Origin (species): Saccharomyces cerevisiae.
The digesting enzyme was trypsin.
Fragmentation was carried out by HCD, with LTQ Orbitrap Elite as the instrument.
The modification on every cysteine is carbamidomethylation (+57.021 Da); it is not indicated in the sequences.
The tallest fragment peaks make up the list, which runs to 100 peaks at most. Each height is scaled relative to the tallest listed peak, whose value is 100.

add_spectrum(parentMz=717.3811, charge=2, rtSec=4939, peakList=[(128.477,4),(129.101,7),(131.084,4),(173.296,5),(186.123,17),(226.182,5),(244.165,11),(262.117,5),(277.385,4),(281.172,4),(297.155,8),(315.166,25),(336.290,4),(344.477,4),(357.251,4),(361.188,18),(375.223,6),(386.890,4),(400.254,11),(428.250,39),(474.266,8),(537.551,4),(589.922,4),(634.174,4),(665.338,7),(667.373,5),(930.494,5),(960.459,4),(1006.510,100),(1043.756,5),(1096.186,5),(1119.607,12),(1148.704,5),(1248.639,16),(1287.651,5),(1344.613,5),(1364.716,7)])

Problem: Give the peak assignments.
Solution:
y2 +K(+100.02)K	375.223
y7	1006.510
y8 +I	1119.607
y9 +E	1248.639
b2 +GK	186.123
b3 +E	315.166
b4 +I	428.250
b8	930.494
b10 +EK(+100.02)	1287.651
y1-H2O	129.101
b3-H2O	297.155
a4	400.254

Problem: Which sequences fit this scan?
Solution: GKEIPYELEK(+100.02)K
Confidence in the match: 98%

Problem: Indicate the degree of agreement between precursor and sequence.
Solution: m/z (calc) = 717.3798; error = +1.9 ppm.

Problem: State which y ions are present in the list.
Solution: y2, y7, y8 and y9.

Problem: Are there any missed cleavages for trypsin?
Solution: 1, namely after K2.

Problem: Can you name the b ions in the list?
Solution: b2, b3, b4, b8 and b10.